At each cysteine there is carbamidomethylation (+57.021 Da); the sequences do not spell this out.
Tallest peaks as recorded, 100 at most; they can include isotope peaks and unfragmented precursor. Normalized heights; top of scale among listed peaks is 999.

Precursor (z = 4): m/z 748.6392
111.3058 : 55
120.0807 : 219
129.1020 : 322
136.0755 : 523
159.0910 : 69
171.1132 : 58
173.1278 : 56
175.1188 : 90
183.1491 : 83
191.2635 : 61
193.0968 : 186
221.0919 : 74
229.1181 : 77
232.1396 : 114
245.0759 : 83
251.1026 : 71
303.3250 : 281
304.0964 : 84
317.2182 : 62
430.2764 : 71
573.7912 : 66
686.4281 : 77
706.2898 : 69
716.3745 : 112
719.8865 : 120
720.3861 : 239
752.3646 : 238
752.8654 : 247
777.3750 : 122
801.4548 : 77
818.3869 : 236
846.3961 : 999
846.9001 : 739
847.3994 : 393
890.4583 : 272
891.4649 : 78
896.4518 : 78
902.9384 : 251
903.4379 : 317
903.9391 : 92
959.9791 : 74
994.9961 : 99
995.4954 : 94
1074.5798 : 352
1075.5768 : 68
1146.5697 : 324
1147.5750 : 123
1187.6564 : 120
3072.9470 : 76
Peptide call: YKELQDIIAILGMDELSEEDKQVVGR
Estimated probability: 0.98
Calculated mass: 2990.5271 Da
Error: +0.2 ppm
Bond coverage: 13 of 25
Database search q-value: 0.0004
Stretches of unproven order: Y1-D6, G12-M13, D14-L16, S17-E19, K21-Q22
Peak assignments:
136.0755,immonium Y
171.1132,internal-LG
175.1188,y1+
229.1181,internal-DI
232.1396,y2+
245.0759,internal-DE
304.0964,internal-GMD
430.2764,y4+
573.7912,y10++
686.4281,y6+
752.3646,y13++
752.8654,y13++ 13C
777.3750,b6+
801.4548,y7+
846.3961,y15++
846.9001,y15++ 13C
847.3994,y15++ 13C2
890.4583,b7+
891.4649,b7+ 13C
902.9384,y16++
903.4379,y16++ 13C
903.9391,y16++ 13C2
994.9961,y18++
995.4954,y18++ 13C
1074.5798,b9+
1075.5768,b9+ 13C
1146.5697,y10+
1147.5750,y10+ 13C
1187.6564,b10+

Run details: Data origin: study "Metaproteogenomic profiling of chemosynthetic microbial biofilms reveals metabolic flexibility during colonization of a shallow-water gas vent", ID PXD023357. Sample conditions: organism: microbial mat metagenome (Epsilon- and Gammaproteobacteria); material: filamentous microbial biofilm; setting: shallow-water marine gas vent, about 3 m depth; extract: total protein, Laemmli buffer and urea, in-gel trypsin digest; method: label-free nanoLC-MS/MS, C18, Q Exactive HF, data-dependent acquisition. Enzymatic digestion was performed using trypsin.